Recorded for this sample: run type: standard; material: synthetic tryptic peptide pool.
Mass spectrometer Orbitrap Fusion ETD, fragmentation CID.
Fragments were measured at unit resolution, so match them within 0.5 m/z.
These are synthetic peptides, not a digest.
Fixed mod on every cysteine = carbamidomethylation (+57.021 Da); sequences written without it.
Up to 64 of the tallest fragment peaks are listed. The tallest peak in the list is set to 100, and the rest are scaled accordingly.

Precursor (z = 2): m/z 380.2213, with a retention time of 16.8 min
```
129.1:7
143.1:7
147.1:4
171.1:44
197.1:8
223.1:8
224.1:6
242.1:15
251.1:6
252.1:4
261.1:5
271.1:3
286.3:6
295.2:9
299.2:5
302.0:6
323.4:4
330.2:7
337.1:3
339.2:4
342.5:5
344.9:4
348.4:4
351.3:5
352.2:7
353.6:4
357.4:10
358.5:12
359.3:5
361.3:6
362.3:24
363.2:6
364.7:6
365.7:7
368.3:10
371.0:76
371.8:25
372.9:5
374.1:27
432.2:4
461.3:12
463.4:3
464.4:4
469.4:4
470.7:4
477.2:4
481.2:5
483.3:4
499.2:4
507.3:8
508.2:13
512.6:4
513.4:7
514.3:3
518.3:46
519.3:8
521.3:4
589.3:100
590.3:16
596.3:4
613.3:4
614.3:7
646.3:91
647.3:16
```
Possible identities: {"LGAGSLNK": 0.99}
Elemental formula: C32H58N10O11; Monoisotopic mass: 758.4287 Da; Precursor mass error: -0.8 ppm; Share of listed intensity explained: 65%; Backbone bonds with an ion: 7 of 7; Specificity: one end was not made by the enzyme; Order taken from the database: none
Peak assignments: 129.1 y1-H2O, 143.1 a2, 147.1 y1, 171.1 b2, 242.1 b3, 261.1 y2, 295.2 y6++, 299.2 b4, 368.3 b5-H2O, 371.0 prec-H2O++, 374.1 y3, 461.3 y4, 481.2 b6-H2O, 499.2 b6, 518.3 y5, 519.3 y5 isotope, 589.3 y6, 590.3 y6 isotope, 596.3 b7-NH3, 613.3 b7, 646.3 y7, 647.3 y7 isotope